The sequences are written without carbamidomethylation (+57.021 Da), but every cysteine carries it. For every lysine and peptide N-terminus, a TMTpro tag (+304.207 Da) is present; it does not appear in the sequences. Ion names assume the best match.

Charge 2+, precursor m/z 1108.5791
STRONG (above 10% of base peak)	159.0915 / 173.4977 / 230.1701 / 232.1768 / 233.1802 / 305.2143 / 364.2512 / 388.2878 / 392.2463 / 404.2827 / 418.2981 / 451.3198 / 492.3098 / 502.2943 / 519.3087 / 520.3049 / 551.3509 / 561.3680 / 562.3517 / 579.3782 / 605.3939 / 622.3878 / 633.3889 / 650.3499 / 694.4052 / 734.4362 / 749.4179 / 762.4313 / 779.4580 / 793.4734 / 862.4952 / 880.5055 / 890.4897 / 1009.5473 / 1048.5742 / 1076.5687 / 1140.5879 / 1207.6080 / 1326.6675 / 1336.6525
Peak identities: 451.3198 = y1 | 579.3782 = y2 | 694.4052 = y3 | 793.4734 = y4 | 880.5055 = y5 | 1009.5473 = y6 | 1140.5879 = y7 | 1326.6675 = y8 | 392.2463 = b1 | 520.3049 = b2 | 633.3889 = b3 | 762.4313 = b4 | 890.4897 = b5 | 1076.5687 = b6 | 1207.6080 = b7 | 1336.6525 = b8 | 561.3680 = y2-H2O | 562.3517 = y2-NH3 | 862.4952 = y5-H2O | 502.2943 = b2-H2O | 364.2512 = a1 | 492.3098 = a2 | 605.3939 = a3 | 734.4362 = a4 | 1048.5742 = a6 | 159.0915 = imm W | 305.2143 = whole tag
ID: SQLEQWMESVDQK
P(correct): 0.99
Formula: C84[13C]14H156N20[15N]4O31S
Precursor mass error: -0.2 ppm
Explained intensity: 80%
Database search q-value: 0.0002
From protein: Spectrin repeat containing nuclear envelope protein 1 (Syne1, A0ABK0LEP2)
Species: Rattus norvegicus

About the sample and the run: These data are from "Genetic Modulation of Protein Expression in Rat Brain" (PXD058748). The origin of the sample is Rattus norvegicus. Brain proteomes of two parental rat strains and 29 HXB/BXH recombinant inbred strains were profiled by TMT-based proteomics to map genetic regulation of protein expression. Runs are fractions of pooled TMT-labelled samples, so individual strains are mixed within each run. Experimental condition: material: whole brain. Digestion: trypsin. MS instrument: Orbitrap Fusion | fragmentation: HCD.